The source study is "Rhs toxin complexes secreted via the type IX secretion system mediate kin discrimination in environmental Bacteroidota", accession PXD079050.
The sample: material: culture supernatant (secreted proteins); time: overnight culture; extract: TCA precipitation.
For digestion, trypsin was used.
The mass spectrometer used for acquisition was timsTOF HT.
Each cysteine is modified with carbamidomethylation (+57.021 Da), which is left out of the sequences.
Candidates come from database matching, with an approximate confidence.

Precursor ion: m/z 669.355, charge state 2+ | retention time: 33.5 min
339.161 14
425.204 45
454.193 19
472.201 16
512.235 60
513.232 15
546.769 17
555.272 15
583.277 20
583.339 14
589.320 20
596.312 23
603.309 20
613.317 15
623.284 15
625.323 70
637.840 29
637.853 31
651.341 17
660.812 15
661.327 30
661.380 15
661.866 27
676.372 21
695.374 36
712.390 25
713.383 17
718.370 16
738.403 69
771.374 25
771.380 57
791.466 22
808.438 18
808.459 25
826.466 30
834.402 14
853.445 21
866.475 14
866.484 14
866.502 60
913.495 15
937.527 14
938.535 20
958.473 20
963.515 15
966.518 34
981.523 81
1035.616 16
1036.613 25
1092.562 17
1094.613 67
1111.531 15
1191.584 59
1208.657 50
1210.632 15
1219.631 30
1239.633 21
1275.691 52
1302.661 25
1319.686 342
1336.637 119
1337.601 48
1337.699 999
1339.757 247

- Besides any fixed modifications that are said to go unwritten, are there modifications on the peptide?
  None.

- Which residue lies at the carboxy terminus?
  K, lysine.

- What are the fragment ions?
  425.204 y3, 512.235 y4, 625.323 y5, 738.403 y6, 866.502 y7, 981.523 y8, 1094.613 y9, 1208.657 y10, 472.201 b4, 713.383 b6, 826.466 b7, 913.495 b8, 1191.584 b10, 963.515 y8-H2O, 596.312 y10-NH3^2+, 339.161 b3-H2O, 454.193 b4-H2O, 583.277 b5-NH3, 695.374 b6-H2O, 808.459 b7-H2O, 1337.699 prec

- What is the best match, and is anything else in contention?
  ENLDKLISYDK
Match confidence: 99%